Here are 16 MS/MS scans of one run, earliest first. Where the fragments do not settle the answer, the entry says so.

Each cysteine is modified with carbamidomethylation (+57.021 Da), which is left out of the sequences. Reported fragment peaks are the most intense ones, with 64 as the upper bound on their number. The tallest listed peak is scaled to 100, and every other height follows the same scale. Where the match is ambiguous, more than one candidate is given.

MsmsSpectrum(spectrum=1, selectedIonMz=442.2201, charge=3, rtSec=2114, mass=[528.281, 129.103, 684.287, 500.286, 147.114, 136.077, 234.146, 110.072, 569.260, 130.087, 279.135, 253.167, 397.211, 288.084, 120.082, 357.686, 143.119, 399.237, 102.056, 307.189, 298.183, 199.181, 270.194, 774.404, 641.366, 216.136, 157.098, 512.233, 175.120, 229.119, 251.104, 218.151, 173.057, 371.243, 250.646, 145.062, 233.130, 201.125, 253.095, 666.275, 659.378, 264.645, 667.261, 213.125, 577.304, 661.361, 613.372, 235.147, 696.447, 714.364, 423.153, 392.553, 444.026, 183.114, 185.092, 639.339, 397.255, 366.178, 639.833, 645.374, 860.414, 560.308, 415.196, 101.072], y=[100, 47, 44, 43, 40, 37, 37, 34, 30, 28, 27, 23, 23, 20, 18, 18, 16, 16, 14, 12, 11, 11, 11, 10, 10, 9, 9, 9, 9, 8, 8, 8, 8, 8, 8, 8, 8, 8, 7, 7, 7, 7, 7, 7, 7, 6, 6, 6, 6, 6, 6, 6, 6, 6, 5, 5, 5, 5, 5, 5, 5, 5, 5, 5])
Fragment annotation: 102.056 [imm E], 129.103 [y1-H2O], 130.087 [y1-NH3], 136.077 [imm Y], 145.062 [internal N[Deamidated]G-CO], 147.114 [y1], 173.057 [internal N[Deamidated]G], 201.125 [internal LN[Deamidated]-CO], 216.136 [y2-H2O], 229.119 [internal LN[Deamidated]], 234.146 [y2], 251.104 [internal YS], 253.167 [b2-NH3], 264.645 [b4 2+], 270.194 [b2], 288.084 [internal N[Deamidated]GD], 371.243 [a3], 397.211 [y3], 399.237 [b3], 415.196 [internal REE], 423.153 [internal GDYS], 500.286 [a4], 512.233 [y4], 528.281 [b4], 569.260 [y5], 613.372 [a5], 641.366 [b5], 666.275 [y6-H2O], 667.261 [y6-NH3], 684.287 [y6]
Leading candidate: LREELN[Deamidated]GDYSK
How sure: 0.99
Matched intensity: 67% | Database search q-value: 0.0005 | From protein: Citrate synthase (CIT1, A0A1D8PSH3)

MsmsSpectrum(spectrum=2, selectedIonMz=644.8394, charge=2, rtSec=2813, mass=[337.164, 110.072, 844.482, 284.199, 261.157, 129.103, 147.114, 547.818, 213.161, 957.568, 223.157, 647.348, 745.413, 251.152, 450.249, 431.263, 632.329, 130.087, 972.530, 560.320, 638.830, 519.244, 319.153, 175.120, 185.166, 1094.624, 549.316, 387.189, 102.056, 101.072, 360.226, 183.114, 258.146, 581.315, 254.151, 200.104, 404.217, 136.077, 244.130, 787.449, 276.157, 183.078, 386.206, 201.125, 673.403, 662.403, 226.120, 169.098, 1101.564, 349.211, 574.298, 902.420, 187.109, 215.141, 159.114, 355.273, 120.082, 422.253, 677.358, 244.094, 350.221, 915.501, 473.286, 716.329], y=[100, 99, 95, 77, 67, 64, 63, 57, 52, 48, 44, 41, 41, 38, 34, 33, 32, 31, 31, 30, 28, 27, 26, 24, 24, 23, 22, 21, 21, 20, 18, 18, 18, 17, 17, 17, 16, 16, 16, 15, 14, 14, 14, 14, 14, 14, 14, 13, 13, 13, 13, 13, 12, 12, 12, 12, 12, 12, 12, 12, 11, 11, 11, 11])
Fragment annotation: 101.072 [imm Q], 102.056 [imm E], 159.114 [a2], 169.098 [b2-H2O], 175.120 [y1], 187.109 [b2], 473.286 [y4], 560.320 [y5], 673.403 [y6], 787.449 [y7], 915.501 [y9], 972.530 [y10], 1101.564 [y11]
Leading candidate: VSEGGANLSIGQR as its M+1 isotope
How sure: 0.90
Matched intensity: 13% | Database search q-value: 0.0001 | From protein: ATP-binding cassette glutathione S-conjugate transporter (YCF1, A0A1D8PR42)

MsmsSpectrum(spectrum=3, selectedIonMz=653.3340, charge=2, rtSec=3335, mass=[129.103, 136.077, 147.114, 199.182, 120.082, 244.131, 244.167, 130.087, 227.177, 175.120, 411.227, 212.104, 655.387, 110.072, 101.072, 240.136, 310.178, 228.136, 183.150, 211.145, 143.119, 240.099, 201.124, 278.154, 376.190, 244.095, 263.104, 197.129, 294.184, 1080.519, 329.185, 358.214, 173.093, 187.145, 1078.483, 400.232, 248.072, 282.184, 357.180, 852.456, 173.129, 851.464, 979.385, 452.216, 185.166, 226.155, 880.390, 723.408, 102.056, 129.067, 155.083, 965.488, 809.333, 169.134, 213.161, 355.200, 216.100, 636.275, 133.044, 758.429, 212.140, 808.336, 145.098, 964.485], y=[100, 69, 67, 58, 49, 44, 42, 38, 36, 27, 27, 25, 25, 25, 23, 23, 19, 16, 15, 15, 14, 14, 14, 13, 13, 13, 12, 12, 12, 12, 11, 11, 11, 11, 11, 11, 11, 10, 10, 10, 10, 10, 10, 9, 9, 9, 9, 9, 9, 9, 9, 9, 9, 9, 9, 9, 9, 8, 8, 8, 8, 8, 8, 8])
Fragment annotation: no assignments
Leading candidate: no peptide assigned

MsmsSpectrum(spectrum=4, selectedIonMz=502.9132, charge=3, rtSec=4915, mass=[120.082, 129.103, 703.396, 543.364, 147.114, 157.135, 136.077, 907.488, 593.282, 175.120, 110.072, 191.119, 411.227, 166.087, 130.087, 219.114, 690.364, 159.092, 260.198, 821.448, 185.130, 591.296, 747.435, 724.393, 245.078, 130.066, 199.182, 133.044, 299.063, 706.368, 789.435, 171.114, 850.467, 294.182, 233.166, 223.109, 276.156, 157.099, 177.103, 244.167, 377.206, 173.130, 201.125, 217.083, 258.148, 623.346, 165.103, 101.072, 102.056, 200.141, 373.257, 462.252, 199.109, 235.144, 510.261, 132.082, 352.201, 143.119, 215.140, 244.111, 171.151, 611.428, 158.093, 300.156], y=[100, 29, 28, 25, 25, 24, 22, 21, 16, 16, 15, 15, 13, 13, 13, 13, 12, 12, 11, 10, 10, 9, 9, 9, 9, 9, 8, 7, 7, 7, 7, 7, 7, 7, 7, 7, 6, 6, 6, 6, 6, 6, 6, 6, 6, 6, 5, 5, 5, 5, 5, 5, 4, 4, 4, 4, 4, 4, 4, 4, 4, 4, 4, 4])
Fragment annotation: 102.056 [imm E], 129.103 [y1-H2O], 130.087 [y1-NH3], 147.114 [y1], 157.135 [a2], 159.092 [imm W], 185.130 [b2], 258.148 [y2-H2O], 276.156 [y2], 300.156 [b3], 377.206 [y3], 593.282 [y5], 706.368 [y6]
Leading candidate: LADEWNALSETEK as its M+1 isotope
How sure: 0.99
Matched intensity: 23% | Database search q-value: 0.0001 | From protein: Gcf1p (GCF1, Q59QB8)

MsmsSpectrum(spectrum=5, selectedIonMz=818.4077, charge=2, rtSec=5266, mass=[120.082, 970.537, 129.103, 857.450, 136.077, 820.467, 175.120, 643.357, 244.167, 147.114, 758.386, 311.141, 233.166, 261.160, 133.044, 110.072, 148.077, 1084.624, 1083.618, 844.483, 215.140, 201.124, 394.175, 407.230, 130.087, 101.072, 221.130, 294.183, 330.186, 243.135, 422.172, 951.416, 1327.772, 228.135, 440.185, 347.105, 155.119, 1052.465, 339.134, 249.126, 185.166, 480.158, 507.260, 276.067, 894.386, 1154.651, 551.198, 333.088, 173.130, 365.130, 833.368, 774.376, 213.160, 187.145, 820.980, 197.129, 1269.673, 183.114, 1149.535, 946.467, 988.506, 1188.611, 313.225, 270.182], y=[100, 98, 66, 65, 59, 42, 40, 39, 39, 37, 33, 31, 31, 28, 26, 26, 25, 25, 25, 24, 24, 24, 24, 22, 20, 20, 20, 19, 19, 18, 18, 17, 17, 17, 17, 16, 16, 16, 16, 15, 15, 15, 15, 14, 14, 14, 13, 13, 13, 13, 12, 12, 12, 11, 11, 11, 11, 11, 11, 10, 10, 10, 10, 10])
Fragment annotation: 120.082 [imm F], 133.044 [imm C(cam)], 175.120 [y1], 333.088 [internal GCD], 347.105 [internal CDA], 365.130 [b3], 480.158 [b4], 551.198 [b5], 643.357 [y6], 758.386 [y7], 857.450 [y8], 970.537 [y9], 1083.618 [y10], 1084.624 [y10 isotope], 1154.651 [y11], 1269.673 [y12]
Leading candidate: FGCDAIIVDANSPVR as its M+2 isotope
How sure: 0.99
Matched intensity: 36% | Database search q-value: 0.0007 | From protein: Pom152p (POM152, A0A1D8PG44)

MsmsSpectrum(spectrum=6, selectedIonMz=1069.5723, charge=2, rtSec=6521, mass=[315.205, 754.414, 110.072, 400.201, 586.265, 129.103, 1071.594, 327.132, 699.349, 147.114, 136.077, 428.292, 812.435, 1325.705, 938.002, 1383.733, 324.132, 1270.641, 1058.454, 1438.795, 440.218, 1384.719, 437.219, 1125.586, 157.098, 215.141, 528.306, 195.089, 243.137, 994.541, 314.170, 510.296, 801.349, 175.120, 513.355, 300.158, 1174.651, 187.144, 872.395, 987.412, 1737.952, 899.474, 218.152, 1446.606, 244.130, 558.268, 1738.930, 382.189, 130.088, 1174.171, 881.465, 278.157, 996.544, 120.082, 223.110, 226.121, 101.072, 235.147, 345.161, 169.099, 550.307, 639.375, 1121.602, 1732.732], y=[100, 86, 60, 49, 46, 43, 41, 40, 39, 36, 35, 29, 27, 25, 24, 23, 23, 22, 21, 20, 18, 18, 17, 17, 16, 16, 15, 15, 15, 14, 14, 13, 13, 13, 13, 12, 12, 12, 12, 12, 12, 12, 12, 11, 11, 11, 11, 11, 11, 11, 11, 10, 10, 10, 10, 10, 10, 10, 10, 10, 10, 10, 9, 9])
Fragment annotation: 110.072 [imm H], 129.103 [y1-H2O], 130.088 [y1-NH3], 136.077 [imm Y], 147.114 [y1], 169.099 [internal PA], 195.089 [internal HG], 215.141 [internal EI-CO], 218.152 [y2], 235.147 [a2], 243.137 [internal EI], 300.158 [internal GEI], 315.205 [y3], 324.132 [internal HGE], 327.132 [internal PND], 382.189 [b3-H2O], 400.201 [b3], 428.292 [y4], 437.219 [internal HGEI], 440.218 [internal IPND], 558.268 [a5], 586.265 [b5], 699.349 [b6], 754.414 [y7], 812.435 [b7], 881.465 [b8-H2O], 899.474 [b8], 938.002 [y17 2+], 994.541 [b9-H2O], 996.544 [y9], 1125.586 [y10], 1270.641 [b11], 1325.705 [y12], 1383.733 [b12], 1438.795 [y13], 1737.952 [y16]
Leading candidate: YVHGEIISIEEIPNDLPAK as its M+1 isotope
How sure: 0.99
Matched intensity: 72% | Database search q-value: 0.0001 | From protein: PCI domain-containing protein (TIF33, Q59TB4)

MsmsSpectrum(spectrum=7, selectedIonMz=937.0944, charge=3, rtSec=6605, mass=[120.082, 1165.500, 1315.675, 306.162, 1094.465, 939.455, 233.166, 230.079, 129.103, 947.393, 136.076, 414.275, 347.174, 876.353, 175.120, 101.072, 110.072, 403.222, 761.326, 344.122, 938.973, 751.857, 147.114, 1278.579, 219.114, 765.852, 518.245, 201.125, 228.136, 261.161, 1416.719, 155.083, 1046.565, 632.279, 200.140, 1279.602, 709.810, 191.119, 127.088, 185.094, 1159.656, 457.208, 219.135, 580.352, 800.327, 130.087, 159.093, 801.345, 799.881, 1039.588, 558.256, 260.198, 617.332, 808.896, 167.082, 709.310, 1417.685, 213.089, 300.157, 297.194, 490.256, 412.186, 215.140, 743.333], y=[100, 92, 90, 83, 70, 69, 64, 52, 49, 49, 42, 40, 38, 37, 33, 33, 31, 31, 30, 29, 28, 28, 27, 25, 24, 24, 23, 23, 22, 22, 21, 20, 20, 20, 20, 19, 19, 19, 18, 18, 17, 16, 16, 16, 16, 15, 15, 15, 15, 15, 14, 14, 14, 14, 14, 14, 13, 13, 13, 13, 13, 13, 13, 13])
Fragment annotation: 110.072 [imm H], 120.082 [imm F], 136.076 [imm Y], 175.120 [y1], 185.094 [internal PD-CO], 191.119 [internal AF-CO], 200.140 [internal NL-CO], 213.089 [internal PD], 219.114 [internal AF], 228.136 [internal NL], 230.079 [internal DN], 233.166 [a2], 261.161 [b2], 306.162 [y2], 518.245 [y4], 632.279 [y5], 709.310 [b12 2+], 709.810 [b12 2+ isotope], 761.326 [y6], 765.852 [b13 2+], 800.327 [b7], 876.353 [y7], 947.393 [y8], 1094.465 [y9], 1165.500 [y10], 1278.579 [y11]
Leading candidate: LFDGDDHPYKDNLIAFADENPDMR as its M+1 isotope
How sure: 0.99
Matched intensity: 52% | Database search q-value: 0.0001 | From protein: Large ribosomal subunit protein uL13m (CAALFM_C101580WA, Q5A8Y6)

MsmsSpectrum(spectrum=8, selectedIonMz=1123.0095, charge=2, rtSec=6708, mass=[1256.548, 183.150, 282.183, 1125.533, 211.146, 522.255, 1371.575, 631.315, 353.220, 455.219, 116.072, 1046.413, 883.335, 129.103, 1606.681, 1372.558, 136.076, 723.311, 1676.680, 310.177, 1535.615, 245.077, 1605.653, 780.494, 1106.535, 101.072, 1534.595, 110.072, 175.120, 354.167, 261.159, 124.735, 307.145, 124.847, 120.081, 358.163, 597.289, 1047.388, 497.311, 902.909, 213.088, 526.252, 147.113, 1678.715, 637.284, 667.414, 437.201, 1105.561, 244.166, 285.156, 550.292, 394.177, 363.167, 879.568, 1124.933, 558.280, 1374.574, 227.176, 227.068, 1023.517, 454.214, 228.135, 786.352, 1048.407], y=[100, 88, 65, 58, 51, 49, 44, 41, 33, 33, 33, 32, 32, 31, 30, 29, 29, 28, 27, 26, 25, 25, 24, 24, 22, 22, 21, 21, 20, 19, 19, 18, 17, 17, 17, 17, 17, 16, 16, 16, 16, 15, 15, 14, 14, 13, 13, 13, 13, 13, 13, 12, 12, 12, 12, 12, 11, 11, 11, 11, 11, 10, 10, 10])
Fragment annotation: 101.072 [imm Q], 129.103 [y1-H2O], 136.076 [imm Y], 147.113 [y1], 227.068 [b2-H2O], 245.077 [b2], 282.183 [internal PIA], 307.145 [y2], 353.220 [internal PIAA], 358.163 [b3], 394.177 [y3], 437.201 [b4-H2O], 455.219 [b4], 550.292 [b5-H2O], 631.315 [internal PIAAYD], 723.311 [y6], 883.335 [y7], 1046.413 [y8], 1256.548 [y10], 1371.575 [y11], 1605.653 [y13]
Leading candidate: EDLPIAAYDPIYCSNQSCK as its M+1 isotope
How sure: 0.99
Matched intensity: 41% | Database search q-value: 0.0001 | From protein: Protein transport protein SEC23 (SEC23, Q5A455)

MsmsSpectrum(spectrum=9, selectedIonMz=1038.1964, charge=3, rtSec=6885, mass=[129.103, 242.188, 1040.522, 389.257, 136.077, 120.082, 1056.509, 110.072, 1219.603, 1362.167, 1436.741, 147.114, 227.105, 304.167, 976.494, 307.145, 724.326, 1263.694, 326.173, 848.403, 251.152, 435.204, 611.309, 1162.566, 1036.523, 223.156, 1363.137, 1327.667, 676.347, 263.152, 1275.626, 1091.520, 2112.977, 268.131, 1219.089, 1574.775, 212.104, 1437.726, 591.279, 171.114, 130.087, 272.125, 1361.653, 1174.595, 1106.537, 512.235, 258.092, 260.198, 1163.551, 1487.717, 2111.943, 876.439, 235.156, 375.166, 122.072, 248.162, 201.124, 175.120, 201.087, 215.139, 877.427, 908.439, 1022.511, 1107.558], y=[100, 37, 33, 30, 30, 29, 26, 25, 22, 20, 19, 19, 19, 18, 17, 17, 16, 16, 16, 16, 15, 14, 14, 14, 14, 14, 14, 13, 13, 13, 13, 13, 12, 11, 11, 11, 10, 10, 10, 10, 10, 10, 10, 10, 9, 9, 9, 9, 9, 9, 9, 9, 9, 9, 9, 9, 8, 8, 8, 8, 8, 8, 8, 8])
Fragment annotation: 120.082 [imm F], 129.103 [y1-H2O], 130.087 [y1-NH3], 136.077 [imm Y], 147.114 [y1], 242.188 [b2], 307.145 [y2], 326.173 [internal PEV], 375.166 [internal PNY], 389.257 [b3], 435.204 [y4], 512.235 [internal PTSPE], 611.309 [internal PTSPEV], 676.347 [y6], 848.403 [y8], 976.494 [y9], 1056.509 [y19 2+], 1091.520 [y10], 1162.566 [y11], 1219.089 [y22 2+], 1275.626 [y12], 1361.653 [y25 2+], 1574.775 [y15]
Leading candidate: LKFPTSPEVPNYYGEILADKGDIQGACK as its M+2 isotope
How sure: 0.98
Matched intensity: 48% | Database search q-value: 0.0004 | From protein: Protein channel (TOM70, Q59LZ5)

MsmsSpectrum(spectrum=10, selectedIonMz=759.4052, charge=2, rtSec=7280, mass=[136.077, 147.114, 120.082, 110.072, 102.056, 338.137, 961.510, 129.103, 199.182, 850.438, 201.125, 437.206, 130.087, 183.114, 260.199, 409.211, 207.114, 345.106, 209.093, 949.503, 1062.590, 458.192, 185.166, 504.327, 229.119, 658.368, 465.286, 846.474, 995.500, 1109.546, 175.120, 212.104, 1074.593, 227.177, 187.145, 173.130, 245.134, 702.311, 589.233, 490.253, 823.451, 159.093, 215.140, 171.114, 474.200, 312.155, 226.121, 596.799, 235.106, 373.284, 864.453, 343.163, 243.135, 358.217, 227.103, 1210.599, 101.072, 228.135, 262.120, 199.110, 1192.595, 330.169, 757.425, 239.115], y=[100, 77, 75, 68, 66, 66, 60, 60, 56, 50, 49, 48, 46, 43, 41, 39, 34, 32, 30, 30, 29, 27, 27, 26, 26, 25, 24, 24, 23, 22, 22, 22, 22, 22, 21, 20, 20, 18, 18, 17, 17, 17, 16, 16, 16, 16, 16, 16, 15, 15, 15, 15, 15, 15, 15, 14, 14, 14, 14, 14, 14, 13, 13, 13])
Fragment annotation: 102.056 [a1], 120.082 [imm F], 129.103 [y1-H2O], 130.087 [y1-NH3], 147.114 [y1], 199.110 [a2], 209.093 [b2-H2O], 227.103 [b2], 260.199 [y2], 338.137 [b3-H2O], 437.206 [b4-H2O], 490.253 [y4], 850.438 [y7], 949.503 [y8], 1062.590 [y9]
Leading candidate: EPEVLVFNVDDIK as its M+1 isotope
How sure: 0.99
Matched intensity: 35% | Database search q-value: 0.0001 | From protein: tRNA-splicing endonuclease subunit Sen34 (CAALFM_C205670CA, Q59T38)

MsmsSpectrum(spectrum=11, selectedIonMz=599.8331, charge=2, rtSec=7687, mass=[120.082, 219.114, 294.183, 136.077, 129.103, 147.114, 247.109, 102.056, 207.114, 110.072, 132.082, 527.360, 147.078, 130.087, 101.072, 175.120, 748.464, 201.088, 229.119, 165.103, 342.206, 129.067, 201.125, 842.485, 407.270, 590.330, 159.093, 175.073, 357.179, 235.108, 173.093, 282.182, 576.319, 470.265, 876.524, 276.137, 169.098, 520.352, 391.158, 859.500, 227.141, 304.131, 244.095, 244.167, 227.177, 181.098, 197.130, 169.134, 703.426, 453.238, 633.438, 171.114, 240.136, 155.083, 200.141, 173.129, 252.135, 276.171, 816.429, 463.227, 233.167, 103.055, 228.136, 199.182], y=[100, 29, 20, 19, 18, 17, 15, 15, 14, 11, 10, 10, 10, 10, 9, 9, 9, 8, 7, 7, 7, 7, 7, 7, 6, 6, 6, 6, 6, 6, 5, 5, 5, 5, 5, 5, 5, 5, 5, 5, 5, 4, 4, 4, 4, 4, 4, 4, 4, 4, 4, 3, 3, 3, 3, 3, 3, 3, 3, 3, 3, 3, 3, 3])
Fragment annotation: 101.072 [imm Q], 120.082 [imm F], 129.103 [y1-H2O], 130.087 [y1-NH3], 147.078 [a2], 147.114 [y1], 175.073 [b2], 276.171 [y2-H2O], 294.183 [y2], 304.131 [b3-H2O], 342.206 [internal DIL], 357.179 [internal QDI], 407.270 [y3], 470.265 [internal QDIL], 520.352 [y4], 590.330 [prec-H2O 2+], 633.438 [y5], 748.464 [y6], 859.500 [y7-NH3], 876.524 [y7]
Leading candidate: SSFQDILIFK as its M+1 isotope
How sure: 0.99
Matched intensity: 47% | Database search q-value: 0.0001 | From protein: Spermine synthase (CAALFM_C113330CA, Q5AL17)

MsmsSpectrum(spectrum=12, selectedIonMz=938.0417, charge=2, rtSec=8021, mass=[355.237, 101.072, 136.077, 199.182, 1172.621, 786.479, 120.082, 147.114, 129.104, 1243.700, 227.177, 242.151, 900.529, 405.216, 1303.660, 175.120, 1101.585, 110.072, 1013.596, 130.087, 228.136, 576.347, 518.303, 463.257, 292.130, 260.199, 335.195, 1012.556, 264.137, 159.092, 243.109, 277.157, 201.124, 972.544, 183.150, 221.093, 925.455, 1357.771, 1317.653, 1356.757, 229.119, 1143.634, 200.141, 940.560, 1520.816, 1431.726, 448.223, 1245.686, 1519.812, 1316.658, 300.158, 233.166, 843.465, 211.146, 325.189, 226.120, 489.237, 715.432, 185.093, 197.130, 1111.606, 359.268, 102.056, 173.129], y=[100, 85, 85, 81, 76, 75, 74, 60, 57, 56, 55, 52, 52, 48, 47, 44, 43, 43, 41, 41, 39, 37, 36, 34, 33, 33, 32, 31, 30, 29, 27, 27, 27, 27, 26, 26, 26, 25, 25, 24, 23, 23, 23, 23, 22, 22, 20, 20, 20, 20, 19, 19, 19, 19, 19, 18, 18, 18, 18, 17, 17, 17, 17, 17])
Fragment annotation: 101.072 [imm Q], 102.056 [imm E], 129.104 [y1-H2O], 130.087 [y1-NH3], 136.077 [imm Y], 147.114 [y1], 199.182 [a2], 227.177 [b2], 325.189 [internal INP], 335.195 [y3], 355.237 [b3], 405.216 [internal IQY], 463.257 [y4], 518.303 [b4], 576.347 [y5], 786.479 [y7], 843.465 [b7-H2O], 900.529 [y8], 1013.596 [y9], 1243.700 [y11]
Leading candidate: IIQYLTEINPILQSTK as its M+1 isotope
How sure: 0.99
Matched intensity: 45% | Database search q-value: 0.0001 | From protein: Mediator of RNA polymerase II transcription subunit 14 (MED14, Q5AG31)

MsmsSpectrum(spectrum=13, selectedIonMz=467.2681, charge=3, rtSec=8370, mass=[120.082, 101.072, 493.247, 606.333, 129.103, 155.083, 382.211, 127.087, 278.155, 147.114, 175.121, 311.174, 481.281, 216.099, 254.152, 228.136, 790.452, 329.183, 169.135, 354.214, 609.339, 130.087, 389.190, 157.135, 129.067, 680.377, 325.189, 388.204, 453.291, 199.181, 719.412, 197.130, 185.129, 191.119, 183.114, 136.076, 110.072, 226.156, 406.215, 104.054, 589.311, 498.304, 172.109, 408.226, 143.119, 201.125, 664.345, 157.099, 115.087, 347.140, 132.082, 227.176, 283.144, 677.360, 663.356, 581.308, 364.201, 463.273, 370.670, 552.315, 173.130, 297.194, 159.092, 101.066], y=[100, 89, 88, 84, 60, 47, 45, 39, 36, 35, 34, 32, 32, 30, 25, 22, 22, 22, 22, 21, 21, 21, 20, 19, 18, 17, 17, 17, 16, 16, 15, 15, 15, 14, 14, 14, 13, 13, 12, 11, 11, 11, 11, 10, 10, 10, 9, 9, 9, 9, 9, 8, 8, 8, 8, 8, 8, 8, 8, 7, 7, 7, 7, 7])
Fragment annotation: 101.072 [imm Q], 104.054 [imm M], 127.087 [a2], 129.067 [internal GA], 129.103 [y1-H2O], 130.087 [y1-NH3], 147.114 [y1], 155.083 [b2], 157.099 [internal VG], 157.135 [internal AI-CO], 169.135 [internal PV-CO], 173.130 [internal LS-CO], 183.114 [internal LS-H2O], 185.129 [internal AI], 197.130 [internal PV], 199.181 [internal IL-CO], 201.125 [internal LS], 216.099 [internal SQ], 226.156 [a3], 227.176 [internal IL], 228.136 [internal VQ], 254.152 [b3], 278.155 [y2], 311.174 [b4], 325.189 [internal PVGA], 329.183 [internal LSQ], 347.140 [internal SQM], 354.214 [a5], 364.201 [b5-H2O], 382.211 [b5], 388.204 [y3-H2O], 389.190 [y3-NH3], 406.215 [y3], 463.273 [b6-H2O], 481.281 [b6], 493.247 [y4], 552.315 [internal PVGAVQ], 589.311 [y5-NH3], 606.333 [y5], 609.339 [b7], 663.356 [b8-NH3], 680.377 [b8], 719.412 [y6], 790.452 [y7]
Leading candidate: GPVGAVQAILSQMK as its M+1 isotope
How sure: 0.99
Matched intensity: 78% | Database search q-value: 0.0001 | From protein: ATP-binding cassette transporter (SNQ2, A0A1D8PQ95)

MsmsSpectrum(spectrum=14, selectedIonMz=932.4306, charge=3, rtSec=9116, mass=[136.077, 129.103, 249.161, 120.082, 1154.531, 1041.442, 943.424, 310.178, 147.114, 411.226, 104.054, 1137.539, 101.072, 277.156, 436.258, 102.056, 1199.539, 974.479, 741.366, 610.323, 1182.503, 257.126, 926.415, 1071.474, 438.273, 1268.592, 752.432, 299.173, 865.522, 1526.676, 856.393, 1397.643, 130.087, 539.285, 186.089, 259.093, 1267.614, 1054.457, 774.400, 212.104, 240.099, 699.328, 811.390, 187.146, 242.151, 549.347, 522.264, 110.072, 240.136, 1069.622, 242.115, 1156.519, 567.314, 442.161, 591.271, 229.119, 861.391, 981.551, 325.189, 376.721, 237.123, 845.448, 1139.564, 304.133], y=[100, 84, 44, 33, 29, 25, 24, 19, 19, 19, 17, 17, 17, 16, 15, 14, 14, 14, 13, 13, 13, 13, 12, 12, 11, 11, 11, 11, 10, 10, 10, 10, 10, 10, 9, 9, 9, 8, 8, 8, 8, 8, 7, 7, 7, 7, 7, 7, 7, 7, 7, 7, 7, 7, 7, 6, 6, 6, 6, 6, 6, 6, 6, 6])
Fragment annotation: 102.056 [imm E], 104.054 [imm M], 110.072 [imm H], 120.082 [imm F], 129.103 [y1-H2O], 130.087 [y1-NH3], 136.077 [imm Y], 147.114 [y1], 229.119 [internal LD], 249.161 [a2], 259.093 [internal EE], 277.156 [b2], 310.178 [y2], 438.273 [y3], 567.314 [y4], 774.400 [b7], 811.390 [y6], 926.415 [y7], 974.479 [b9], 1041.442 [y8], 1137.539 [b10], 1154.531 [y9], 1267.614 [y10], 1268.592 [b11], 1397.643 [b12], 1526.676 [b13]
Leading candidate: YIFGGHVAEYMEELLDDDEEKYK as its M+2 isotope
How sure: 0.99
Matched intensity: 60% | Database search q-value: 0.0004 | From protein: Large ribosomal subunit protein uL18 (RPL5, Q5AGZ7)

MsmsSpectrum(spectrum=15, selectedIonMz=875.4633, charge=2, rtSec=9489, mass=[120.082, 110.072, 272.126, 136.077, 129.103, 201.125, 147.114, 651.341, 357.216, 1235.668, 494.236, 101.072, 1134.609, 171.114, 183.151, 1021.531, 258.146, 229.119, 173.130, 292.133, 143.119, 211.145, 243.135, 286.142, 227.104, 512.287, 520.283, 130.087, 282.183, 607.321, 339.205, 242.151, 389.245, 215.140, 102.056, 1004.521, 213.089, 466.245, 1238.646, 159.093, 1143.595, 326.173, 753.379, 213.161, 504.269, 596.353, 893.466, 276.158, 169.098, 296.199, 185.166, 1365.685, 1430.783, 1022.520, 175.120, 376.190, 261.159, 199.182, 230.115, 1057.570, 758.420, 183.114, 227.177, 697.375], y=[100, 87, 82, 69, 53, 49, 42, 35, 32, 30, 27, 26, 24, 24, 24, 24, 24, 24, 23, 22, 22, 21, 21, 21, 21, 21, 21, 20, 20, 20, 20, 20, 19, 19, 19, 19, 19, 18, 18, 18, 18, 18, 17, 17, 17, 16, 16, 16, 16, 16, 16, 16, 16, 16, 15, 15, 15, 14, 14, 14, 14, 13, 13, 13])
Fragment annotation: 101.072 [imm Q], 102.056 [imm E], 120.082 [imm F], 129.103 [a2], 130.087 [y1-NH3], 147.114 [y1], 258.146 [y2-H2O], 272.126 [b3], 276.158 [y2], 286.142 [internal GDL], 376.190 [internal IFD], 389.245 [y3], 504.269 [y4], 651.341 [y5], 893.466 [y7], 1021.531 [y8], 1134.609 [y9], 1235.668 [y10]
Leading candidate: VGDLETLQEIFDLEK as its M+1 isotope
How sure: 0.90
Matched intensity: 37%

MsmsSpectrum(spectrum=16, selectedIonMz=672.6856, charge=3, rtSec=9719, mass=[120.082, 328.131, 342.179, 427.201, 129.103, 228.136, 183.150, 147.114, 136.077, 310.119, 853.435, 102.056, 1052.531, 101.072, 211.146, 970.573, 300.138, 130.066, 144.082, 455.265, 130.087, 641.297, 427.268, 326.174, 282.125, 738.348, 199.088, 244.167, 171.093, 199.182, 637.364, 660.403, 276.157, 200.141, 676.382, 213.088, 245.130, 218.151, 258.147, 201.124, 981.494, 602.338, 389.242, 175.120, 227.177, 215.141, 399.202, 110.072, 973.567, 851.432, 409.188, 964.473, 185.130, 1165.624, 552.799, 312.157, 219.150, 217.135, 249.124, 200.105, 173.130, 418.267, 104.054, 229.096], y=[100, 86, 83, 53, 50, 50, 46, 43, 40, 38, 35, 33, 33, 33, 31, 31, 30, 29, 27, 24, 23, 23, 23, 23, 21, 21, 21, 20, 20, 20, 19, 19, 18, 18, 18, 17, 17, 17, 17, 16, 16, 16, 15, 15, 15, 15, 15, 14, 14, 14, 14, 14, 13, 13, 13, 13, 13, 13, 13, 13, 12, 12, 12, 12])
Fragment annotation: 101.072 [a1], 129.103 [y1-H2O], 130.087 [y1-NH3], 147.114 [y1], 200.141 [a2], 201.124 [y2-NH3], 218.151 [y2], 228.136 [b2], 418.267 [y4]
Leading candidate: QVSDIQN[Deamidated]SSVPVQSQSIAK
How sure: 0.20
Other contenders: QVSDIQNSSVPVQSQSIAK as its M+1 isotope (0.10); QVSDIQ[Deamidated]NSSVPVQSQSIAK (0.05)
The 1 Da shift has two readings: isotope or deamidation.

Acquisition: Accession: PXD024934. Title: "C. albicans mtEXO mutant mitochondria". The material is from Candida albicans. Conditions of this sample: material: isolated mitochondria; extract: FASP trypsin digest. Protease for the digest: trypsin. Tandem mass spectra were obtained on LTQ Orbitrap Elite by means of HCD fragmentation.